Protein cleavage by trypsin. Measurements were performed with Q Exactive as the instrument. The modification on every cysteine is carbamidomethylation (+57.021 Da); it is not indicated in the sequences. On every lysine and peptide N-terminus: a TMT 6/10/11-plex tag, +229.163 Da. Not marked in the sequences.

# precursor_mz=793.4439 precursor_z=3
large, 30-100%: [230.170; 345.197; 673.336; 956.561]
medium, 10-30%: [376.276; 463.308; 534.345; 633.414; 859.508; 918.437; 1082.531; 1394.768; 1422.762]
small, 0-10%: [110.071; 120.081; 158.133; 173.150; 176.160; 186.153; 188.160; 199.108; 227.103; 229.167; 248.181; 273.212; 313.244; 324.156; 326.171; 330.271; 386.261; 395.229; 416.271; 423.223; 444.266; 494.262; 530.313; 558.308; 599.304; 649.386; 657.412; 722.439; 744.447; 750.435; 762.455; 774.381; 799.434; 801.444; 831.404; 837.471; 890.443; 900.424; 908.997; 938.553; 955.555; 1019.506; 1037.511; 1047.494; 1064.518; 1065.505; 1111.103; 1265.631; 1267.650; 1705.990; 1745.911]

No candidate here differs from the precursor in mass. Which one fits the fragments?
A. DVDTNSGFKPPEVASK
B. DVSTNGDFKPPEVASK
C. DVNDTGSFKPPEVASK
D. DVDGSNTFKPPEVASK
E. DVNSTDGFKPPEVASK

Answer: C, DVNDTGSFKPPEVASK. Match counts for b and y ions: 15 for A, 14 for B, 19 for C, 14 for D and 15 for E.

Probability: 99%
Peak identities: 120.081 (imm F) | 199.108 (int(PE-CO)) | 227.103 (int(PE)) | 230.170 (intact tag) | 324.156 (int(PPE)) | 326.171 (int(PEV)) | 345.197 (b1) | 376.276 (y1) | 416.271 (a2) | 423.223 (int(PPEV)) | 444.266 (b2) | 463.308 (y2) | 494.262 (int(PPEVA)) | 530.313 (a3) | 534.345 (y3) | 558.308 (b3) | 633.414 (y4) | 649.386 (int(GSFK)) | 657.412 (y8++) | 673.336 (b4) | 722.439 (y9-NH3++) | 744.447 (y5-H2O) | 762.455 (y5) | 774.381 (b5) | 831.404 (b6) | 859.508 (y6) | 890.443 (a7) | 900.424 (b7-H2O) | 918.437 (b7) | 938.553 (y7-H2O) | 956.561 (y7) | 1037.511 (a8) | 1047.494 (b8-H2O) | 1065.505 (b8) | 1394.768 (a9) | 1422.762 (b9) | 1705.990 (y12) | 1745.911 (b12)